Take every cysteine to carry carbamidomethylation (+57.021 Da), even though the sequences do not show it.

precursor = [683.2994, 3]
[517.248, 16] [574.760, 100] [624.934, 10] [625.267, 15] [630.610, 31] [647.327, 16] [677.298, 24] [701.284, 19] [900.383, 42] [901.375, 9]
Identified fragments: y9(2+) (517.248); y10(2+) (574.760); y17(3+) (630.610); y6 (647.327); parent-18(3+) (677.298); b13(2+) (701.284); b9 (900.383)
Candidate: ASPSGNDRDDRDDAACLGR, probability 60%
Precursor neutral mass: 2046.876 Da

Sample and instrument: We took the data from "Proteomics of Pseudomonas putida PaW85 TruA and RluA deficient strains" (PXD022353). Source species: Pseudomonas putida KT2440. Cleavage enzyme: trypsin. Measurements were performed with LTQ Orbitrap XL as the instrument.